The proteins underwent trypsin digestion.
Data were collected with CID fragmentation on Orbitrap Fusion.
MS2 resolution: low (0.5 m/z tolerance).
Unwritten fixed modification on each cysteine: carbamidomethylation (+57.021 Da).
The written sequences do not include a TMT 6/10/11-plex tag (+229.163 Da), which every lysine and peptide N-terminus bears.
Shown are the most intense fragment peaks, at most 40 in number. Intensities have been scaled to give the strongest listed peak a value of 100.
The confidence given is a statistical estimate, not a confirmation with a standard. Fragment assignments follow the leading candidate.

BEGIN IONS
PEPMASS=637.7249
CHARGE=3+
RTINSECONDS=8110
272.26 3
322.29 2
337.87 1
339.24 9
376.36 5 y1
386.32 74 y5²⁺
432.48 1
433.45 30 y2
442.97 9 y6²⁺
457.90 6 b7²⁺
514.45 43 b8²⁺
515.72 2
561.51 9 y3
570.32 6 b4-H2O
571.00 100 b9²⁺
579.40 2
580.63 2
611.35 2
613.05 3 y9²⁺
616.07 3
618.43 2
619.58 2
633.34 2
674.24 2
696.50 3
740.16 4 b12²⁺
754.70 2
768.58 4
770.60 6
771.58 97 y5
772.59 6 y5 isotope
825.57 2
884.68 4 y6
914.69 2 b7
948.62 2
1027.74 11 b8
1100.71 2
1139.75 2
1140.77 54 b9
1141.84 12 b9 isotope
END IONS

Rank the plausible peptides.
AGETVNLLIPIQGK
ID confidence: 0.99
Other contenders: none found

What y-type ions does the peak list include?
y1, y2, y3, y5, y6 and y9.

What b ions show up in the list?
b7, b8, b9 and b12.

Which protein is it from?
Myosin-binding protein H-like (Mybphl, Q5FW53), residues 68 to 81.

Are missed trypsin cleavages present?
No site was missed.